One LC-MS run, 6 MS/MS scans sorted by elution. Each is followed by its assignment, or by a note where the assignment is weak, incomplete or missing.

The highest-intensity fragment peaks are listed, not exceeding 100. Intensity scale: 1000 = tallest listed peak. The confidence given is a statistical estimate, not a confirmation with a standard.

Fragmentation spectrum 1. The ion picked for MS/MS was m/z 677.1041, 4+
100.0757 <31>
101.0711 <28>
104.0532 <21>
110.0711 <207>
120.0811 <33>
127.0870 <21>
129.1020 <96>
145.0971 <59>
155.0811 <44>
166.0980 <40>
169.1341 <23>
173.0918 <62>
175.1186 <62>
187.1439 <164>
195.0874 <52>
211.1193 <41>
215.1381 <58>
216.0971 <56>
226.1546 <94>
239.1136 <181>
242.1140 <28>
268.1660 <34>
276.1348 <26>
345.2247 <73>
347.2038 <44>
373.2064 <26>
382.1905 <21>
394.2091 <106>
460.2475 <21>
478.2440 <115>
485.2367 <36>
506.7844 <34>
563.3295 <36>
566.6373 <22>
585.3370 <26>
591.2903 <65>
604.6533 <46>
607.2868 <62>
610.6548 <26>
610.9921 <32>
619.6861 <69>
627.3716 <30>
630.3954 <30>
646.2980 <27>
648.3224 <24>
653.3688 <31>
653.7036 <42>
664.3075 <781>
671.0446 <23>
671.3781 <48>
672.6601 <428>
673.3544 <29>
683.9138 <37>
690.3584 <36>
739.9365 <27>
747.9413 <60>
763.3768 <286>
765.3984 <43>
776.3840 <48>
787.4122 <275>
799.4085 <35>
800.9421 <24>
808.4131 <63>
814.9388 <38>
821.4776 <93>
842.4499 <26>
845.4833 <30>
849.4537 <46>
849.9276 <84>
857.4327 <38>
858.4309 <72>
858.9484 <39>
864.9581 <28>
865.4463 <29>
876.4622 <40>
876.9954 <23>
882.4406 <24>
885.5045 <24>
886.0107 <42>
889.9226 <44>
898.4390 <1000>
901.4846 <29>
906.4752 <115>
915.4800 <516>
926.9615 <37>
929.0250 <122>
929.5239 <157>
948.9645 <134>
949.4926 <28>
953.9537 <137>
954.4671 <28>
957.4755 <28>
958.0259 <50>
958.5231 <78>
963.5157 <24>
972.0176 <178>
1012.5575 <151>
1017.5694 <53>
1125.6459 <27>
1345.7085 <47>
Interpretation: TITGIAKEIGHSHPSVSNIVGEMTAR
Confidence: 0.99
Formula: C115H193N35O38S | Order not fixed by the main ion series: T1-I2, T3-G4, I5-I9, G10-H13, P14-S15, S17-N18, T24-A25
Fragment annotation: y1 at 175.1186 | y3 at 347.2038 | y4 at 478.2440 | y5 at 607.2868 | y6 at 664.3075 | y7 at 763.3768 | y7++ at 382.1905 | y8 at 876.4622 | y17++ at 889.9226 | b2 at 215.1381 | b4 at 373.2064 | b13 at 1345.7085 | b13++ at 673.3544 | b15++ at 765.3984 | b16++ at 814.9388 | b18++ at 915.4800 | b18+++ at 610.6548 | b19++ at 972.0176 | y6-H2O at 646.2980 | b17-H2O++ at 849.4537 | b18-H2O++ at 906.4752 | b19-NH3++ at 963.5157 | b20-H2O++ at 1012.5575 | a2 at 187.1439 | internal PSVSN at 485.2367 | imm. M at 104.0532 | imm. H at 110.0711 | b18+++ isotope at 610.9921
Probable co-eluting peptide: ATSQFQIKLPKPVMDIGR/3 at m/z 677.05, with b2 at 173.0918 | y3 at 345.2247 | y4 at 460.2475 | y5 at 591.2903 | y6 at 690.3584 | y7 at 787.4122 | b9 at 1017.5694 | y10 at 1125.6459

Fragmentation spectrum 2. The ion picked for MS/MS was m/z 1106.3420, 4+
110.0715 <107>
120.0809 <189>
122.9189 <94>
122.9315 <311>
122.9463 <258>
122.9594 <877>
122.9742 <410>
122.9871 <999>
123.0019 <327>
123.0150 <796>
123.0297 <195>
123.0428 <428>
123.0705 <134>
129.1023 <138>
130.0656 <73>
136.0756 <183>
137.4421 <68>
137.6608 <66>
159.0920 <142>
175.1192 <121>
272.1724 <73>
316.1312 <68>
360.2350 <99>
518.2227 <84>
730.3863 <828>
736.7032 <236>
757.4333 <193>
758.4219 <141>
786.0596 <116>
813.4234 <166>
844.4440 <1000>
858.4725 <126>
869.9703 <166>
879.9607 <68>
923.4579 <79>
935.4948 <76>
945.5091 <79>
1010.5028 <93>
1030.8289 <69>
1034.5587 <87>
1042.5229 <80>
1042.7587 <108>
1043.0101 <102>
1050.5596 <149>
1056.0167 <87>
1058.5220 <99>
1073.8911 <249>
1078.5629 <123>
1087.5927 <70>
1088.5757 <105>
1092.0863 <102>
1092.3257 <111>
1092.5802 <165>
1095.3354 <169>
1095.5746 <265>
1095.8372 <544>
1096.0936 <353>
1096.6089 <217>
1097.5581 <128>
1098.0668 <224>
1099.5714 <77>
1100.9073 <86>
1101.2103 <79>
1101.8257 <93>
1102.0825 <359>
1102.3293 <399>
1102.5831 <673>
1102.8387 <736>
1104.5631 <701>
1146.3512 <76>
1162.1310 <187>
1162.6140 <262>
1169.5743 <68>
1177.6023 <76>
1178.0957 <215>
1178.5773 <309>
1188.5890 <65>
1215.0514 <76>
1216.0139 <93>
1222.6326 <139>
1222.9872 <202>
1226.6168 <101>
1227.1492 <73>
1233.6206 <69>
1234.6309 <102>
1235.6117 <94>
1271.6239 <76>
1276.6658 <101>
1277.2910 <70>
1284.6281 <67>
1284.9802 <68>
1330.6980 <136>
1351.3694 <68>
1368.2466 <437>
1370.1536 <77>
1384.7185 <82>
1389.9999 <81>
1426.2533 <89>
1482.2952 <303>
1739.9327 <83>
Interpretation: AALQGSYIVRREDIDAIVEPVLMHRVVTNFAAESQGITPR
Confidence: 0.60
Fragment annotation: y1 at 175.1192 | y2 at 272.1724 | y7 at 758.4219 | y21++ at 1162.1310 | y25++ at 1368.2466 | y27++ at 1482.2952 | y39++++ at 1088.5757 | b13++ at 730.3863 | b15++ at 844.4440 | b16++ at 879.9607 | b19++ at 1050.5596 | b24-NH3++ at 1330.6980 | parent-NH3++++ at 1102.0825 | imm. H at 110.0715 | imm. F at 120.0809 | imm. Y at 136.0756 | parent-NH3++++ isotope at 1102.3293 | parent-NH3++++ 2nd isotope at 1102.5831 | parent-NH3++++ 3rd isotope at 1102.8387

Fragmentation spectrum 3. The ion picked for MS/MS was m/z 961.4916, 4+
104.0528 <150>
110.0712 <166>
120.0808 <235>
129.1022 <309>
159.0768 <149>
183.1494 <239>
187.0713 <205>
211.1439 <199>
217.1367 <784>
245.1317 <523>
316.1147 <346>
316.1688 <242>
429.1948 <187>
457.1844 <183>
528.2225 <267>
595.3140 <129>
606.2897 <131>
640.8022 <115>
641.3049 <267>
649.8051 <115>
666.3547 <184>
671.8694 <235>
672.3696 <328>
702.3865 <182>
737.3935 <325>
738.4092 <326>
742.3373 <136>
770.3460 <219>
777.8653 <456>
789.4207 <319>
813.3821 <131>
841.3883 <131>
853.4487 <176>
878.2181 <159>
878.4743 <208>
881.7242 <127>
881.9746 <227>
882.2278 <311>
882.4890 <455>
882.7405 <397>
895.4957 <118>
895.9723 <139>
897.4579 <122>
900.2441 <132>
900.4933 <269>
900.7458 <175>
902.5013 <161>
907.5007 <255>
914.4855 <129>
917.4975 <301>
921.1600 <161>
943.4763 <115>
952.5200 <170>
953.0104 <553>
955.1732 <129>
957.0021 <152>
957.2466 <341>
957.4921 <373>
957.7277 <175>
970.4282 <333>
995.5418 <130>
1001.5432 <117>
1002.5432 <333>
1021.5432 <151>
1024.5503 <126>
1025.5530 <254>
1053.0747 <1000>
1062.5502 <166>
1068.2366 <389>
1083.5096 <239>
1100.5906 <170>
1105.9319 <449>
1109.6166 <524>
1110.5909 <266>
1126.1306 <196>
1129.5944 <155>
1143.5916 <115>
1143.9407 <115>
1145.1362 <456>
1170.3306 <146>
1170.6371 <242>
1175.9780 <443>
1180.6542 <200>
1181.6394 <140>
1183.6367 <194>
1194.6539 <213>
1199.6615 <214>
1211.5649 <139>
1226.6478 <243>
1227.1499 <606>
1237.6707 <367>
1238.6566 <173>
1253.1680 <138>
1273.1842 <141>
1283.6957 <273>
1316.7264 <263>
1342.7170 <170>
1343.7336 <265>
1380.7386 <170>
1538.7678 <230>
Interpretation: STMHALEAEIQSANAAITVAKDDLNYTRLTAPITGR
Confidence: 0.90
Formula: C164H272N48O56S | Order not fixed by the main ion series: S1-H4, L24-R36
Fragment annotation: y13++ at 738.4092 | y15++ at 853.4487 | y16++ at 917.4975 | y17++ at 953.0104 | y18++ at 1002.5432 | y19++ at 1053.0747 | y19+++ at 702.3865 | y20++ at 1109.6166 | y21++ at 1145.1362 | y22++ at 1180.6542 | y23++ at 1237.6707 | y24++ at 1273.1842 | y25++ at 1316.7264 | y26++ at 1380.7386 | y28+++ at 1001.5432 | y30+++ at 1068.2366 | y31+++ at 1105.9319 | y32+++ at 1129.5944 | b4 at 457.1844 | b5 at 528.2225 | b6 at 641.3049 | b7 at 770.3460 | b8 at 841.3883 | b9 at 970.4282 | b10 at 1083.5096 | b11 at 1211.5649 | b11++ at 606.2897 | b12++ at 649.8051 | b14++ at 742.3373 | b15++ at 777.8653 | b16++ at 813.3821 | y20-H2O++ at 1100.5906 | b12-H2O++ at 640.8022 | parent-H2O++++ at 957.0021 | parent-NH3++++ at 957.2466 | internal SA at 159.0768 | internal PI-CO at 183.1494 | internal PI at 211.1439 | imm. M at 104.0528 | imm. H at 110.0712 | parent-NH3++++ isotope at 957.4921
Probable co-eluting peptide: MIAPIIDQLSTELAGKIKVGKVDVDANNGLAATYGVR/4 at m/z 961.03, with b2 at 245.1317 | b3 at 316.1688 | y6 at 666.3547 | y7 at 737.3935 | y9 at 907.5007 | y10 at 1021.5432 | b11 at 1183.6367

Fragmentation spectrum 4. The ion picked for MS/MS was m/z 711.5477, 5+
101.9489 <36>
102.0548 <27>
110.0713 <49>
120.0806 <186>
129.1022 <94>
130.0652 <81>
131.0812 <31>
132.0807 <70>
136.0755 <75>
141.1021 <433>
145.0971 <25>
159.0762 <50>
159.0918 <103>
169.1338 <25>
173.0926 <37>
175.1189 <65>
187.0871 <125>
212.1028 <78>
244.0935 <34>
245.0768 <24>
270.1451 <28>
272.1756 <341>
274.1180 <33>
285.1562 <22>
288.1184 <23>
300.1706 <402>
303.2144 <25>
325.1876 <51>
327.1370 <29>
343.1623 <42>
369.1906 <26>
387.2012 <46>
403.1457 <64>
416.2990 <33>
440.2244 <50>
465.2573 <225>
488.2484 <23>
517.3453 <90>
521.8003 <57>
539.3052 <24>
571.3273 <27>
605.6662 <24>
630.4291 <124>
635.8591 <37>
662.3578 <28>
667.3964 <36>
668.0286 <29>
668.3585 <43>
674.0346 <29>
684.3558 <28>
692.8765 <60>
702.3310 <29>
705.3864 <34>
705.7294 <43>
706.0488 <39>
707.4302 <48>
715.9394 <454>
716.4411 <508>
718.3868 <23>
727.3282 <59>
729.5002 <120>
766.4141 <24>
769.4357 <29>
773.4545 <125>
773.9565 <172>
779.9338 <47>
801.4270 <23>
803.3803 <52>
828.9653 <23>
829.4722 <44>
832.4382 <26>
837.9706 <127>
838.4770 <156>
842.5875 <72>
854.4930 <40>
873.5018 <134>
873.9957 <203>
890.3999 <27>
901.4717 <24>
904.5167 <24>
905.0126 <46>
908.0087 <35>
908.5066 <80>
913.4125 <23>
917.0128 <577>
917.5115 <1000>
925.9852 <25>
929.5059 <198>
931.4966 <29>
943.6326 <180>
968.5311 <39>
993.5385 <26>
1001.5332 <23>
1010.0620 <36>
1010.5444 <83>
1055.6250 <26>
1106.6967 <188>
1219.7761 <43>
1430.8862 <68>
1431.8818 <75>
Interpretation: ATGMTDEDLSRPFIAICNSFNEVIPGHVHLNR
Confidence: 0.90
Formula: C154H241N45O48S2 | Order not fixed by the main ion series: A1-T2, G3-A15, I16-S19, P25-V28, H29-N31
Fragment annotation: y1 at 175.1189 | y4 at 539.3052 | y8 at 929.5059 | y8++ at 465.2573 | y9++ at 521.8003 | y10++ at 571.3273 | y11++ at 635.8591 | y12++ at 692.8765 | y13++ at 766.4141 | b2 at 173.0926 | b15++ at 803.3803 | y12-NH3++ at 684.3558 | b3-H2O at 212.1028 | a2 at 145.0971 | imm. E at 102.0548 | imm. H at 110.0713 | imm. F at 120.0806
Probable co-eluting peptide: LWSAEDPNLYTLVLTLKR/3 at m/z 711.40, with b2 at 300.1706 | y2 at 303.2144 | b3 at 387.2012 | y3 at 416.2990 | y4 at 517.3453 | y5 at 630.4291 | y6 at 729.5002 | y7 at 842.5875 | y8 at 943.6326 | y9 at 1106.6967 | y10 at 1219.7761

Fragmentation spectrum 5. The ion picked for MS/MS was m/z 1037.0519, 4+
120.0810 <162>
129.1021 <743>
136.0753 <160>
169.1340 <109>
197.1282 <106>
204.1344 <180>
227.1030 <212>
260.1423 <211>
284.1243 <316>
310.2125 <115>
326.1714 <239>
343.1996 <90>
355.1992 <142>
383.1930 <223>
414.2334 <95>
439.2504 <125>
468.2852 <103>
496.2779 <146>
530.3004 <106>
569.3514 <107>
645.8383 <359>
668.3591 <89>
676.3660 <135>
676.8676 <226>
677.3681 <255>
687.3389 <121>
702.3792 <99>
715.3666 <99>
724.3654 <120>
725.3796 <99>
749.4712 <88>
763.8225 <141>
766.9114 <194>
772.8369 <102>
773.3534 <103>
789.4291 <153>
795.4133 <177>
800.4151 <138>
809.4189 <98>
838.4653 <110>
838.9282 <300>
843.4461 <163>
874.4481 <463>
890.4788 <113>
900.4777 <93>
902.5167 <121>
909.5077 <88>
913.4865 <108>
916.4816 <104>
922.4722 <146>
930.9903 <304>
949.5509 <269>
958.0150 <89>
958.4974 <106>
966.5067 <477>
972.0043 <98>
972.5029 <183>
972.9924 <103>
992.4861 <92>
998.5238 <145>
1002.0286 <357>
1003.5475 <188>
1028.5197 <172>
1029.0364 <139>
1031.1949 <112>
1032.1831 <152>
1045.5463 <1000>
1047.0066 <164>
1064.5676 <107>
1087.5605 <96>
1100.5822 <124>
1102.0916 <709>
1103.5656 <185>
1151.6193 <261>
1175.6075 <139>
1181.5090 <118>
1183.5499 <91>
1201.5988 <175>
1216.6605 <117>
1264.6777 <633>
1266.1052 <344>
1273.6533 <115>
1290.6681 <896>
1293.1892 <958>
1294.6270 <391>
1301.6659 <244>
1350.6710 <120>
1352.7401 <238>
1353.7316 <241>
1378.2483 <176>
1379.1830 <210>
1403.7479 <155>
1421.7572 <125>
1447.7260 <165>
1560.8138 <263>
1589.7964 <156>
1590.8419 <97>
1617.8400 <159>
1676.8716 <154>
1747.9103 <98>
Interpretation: MKPVIGYTLGDQSGIGPEVISAALASGELPEDAEYRLIGK
Confidence: 0.90
Formula: C184H298N46O60S | Order not fixed by the main ion series: M1-K2, P3-I5, G6-Y7, G10-D11, P17-E18, P30-E31, A33-E34, Y35-I38, G39-K40
Fragment annotation: y2 at 204.1344 | y6 at 749.4712 | y8 at 949.5509 | y9 at 1064.5676 | y11 at 1290.6681 | y11++ at 645.8383 | y12 at 1403.7479 | y12++ at 702.3792 | y13++ at 766.9114 | y14 at 1589.7964 | y14++ at 795.4133 | y15 at 1676.8716 | y15++ at 838.9282 | y16 at 1747.9103 | y16++ at 874.4481 | y17++ at 930.9903 | y18++ at 966.5067 | y19++ at 1002.0286 | y19+++ at 668.3591 | y20++ at 1045.5463 | y21++ at 1102.0916 | y22++ at 1151.6193 | y24++ at 1264.6777 | y24+++ at 843.4461 | y25++ at 1293.1892 | y27++ at 1378.2483 | y28++ at 1421.7572 | b2 at 260.1423 | b5 at 569.3514 | b7 at 789.4291 | b8 at 890.4788 | b9 at 1003.5475 | b11 at 1175.6075 | b14 at 1447.7260 | b14++ at 724.3654 | b15 at 1560.8138 | b16 at 1617.8400 | b16++ at 809.4189 | b18++ at 922.4722 | b19++ at 972.0043 | y1-H2O at 129.1021 | y11-NH3 at 1273.6533 | b13-NH3++ at 687.3389 | b14-H2O++ at 715.3666 | b16-H2O++ at 800.4151 | internal PV-CO at 169.1340 | internal PV at 197.1282 | internal PE at 227.1030 | internal GPE at 284.1243 | internal PVI at 310.2125 | internal PEV at 326.1714 | internal ISAA at 343.1996 | internal GPEV at 383.1930 | internal PVIGY at 530.3004 | imm. Y at 136.0753 | b19++ isotope at 972.5029

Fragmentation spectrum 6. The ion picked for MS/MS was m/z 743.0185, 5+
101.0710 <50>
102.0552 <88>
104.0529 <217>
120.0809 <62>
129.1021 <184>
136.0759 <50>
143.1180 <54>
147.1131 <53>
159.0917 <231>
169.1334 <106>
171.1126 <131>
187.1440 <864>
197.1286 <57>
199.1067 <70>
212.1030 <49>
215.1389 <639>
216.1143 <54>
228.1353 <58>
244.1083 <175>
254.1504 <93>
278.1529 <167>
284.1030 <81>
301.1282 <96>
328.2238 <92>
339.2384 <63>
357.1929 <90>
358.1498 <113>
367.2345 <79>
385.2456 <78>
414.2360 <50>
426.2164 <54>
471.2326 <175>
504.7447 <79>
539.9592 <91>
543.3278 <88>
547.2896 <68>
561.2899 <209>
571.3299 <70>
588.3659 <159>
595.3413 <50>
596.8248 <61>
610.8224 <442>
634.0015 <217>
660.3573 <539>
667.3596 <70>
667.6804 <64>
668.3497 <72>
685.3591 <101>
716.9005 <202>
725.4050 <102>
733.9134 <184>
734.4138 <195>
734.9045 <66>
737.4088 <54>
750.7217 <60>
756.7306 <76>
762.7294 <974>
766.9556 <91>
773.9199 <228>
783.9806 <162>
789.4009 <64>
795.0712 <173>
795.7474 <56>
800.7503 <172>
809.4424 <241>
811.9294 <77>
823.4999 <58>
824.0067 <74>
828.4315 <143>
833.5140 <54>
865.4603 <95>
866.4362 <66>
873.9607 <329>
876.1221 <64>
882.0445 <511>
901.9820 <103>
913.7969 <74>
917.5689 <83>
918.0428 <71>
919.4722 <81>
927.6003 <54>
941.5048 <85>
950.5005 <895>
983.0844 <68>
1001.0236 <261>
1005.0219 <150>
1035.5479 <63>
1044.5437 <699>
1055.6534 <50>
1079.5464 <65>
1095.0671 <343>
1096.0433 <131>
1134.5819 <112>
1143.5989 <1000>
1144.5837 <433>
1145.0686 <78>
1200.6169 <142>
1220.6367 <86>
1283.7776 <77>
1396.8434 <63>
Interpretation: AVSNRHIDDLVVLNAEMAPVGIIDLQDLARLKLV
Confidence: 0.99
Formula: C164H280N46O49S | Order not fixed by the main ion series: A1-V2, S3-D9, G21-I22, D24-L25, D27-V34
Fragment annotation: y8 at 927.6003 | y9 at 1055.6534 | y11 at 1283.7776 | y12 at 1396.8434 | y14++ at 783.9806 | y15++ at 833.5140 | y16++ at 882.0445 | y16+++ at 588.3659 | y17++ at 917.5689 | y18++ at 983.0844 | b2 at 171.1126 | b9++ at 504.7447 | b10++ at 561.2899 | b11 at 1220.6367 | b11++ at 610.8224 | b12++ at 660.3573 | b13++ at 716.9005 | b14++ at 773.9199 | b15++ at 809.4424 | b15+++ at 539.9592 | b16++ at 873.9607 | a2 at 143.1180 | internal PVG at 254.1504 | internal PVGI at 367.2345 | internal PVGIID at 595.3413 | imm. Q at 101.0710 | imm. E at 102.0552 | imm. M at 104.0529

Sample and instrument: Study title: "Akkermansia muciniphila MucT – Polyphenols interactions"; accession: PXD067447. This one is from Akkermansia muciniphila ATCC BAA-835. Sample conditions: strain: MucT (ATCC BAA-835); material: cells; medium: basal medium; treatment: vehicle control; time: 21 h. Digestion: trypsin. Instrument: Orbitrap Exploris 480; fragmentation: HCD.